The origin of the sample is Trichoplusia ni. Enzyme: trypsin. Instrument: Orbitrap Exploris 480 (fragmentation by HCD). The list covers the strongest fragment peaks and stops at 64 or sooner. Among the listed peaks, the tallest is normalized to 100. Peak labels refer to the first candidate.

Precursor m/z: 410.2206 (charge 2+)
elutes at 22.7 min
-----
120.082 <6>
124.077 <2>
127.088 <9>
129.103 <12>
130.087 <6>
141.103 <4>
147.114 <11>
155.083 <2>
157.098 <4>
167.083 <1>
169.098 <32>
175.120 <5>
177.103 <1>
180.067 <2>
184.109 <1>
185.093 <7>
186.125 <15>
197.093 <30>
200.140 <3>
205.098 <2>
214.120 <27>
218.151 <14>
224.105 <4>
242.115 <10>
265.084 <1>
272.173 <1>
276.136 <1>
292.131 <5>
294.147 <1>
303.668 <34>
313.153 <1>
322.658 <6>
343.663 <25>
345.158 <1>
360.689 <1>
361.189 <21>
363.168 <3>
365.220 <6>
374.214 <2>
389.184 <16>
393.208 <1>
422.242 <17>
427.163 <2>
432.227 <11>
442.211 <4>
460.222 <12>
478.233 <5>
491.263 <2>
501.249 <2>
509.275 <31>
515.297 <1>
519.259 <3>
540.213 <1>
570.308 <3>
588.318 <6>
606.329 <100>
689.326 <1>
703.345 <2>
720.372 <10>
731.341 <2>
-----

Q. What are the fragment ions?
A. [(147.114, "y1 +K"), (218.151, "y2 +A"), (365.220, "y3 +F"), (422.242, "y4 +G"), (509.275, "y5 +S"), (606.329, "y6 +P"), (303.668, "y6^2"), (720.372, "y7 +N"), (360.689, "y7^2"), (214.120, "b2 +VN"), (129.103, "y1-H2O"), (130.087, "y1-NH3"), (200.140, "y2-H2O"), (491.263, "y5-H2O"), (588.318, "y6-H2O"), (703.345, "y7-NH3"), (197.093, "b2-NH3"), (294.147, "b3-NH3"), (186.125, "a2"), (157.098, "int. PS-CO"), (167.083, "int. PS-H2O"), (177.103, "int. GF-CO"), (185.093, "int. PS"), (205.098, "int. GF"), (224.105, "int. PSG-H2O"), (242.115, "int. PSG"), (276.136, "int. GFA"), (292.131, "int. SGF"), (363.168, "int. SGFA"), (389.184, "int. PSGF"), (460.222, "int. PSGFA"), (120.082, "F immonium")]

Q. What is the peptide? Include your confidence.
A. VNPSGFAK 0.99

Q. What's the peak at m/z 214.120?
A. Peak at m/z 214.120, assigned b2: the first 2 residues (VN), charge 1+.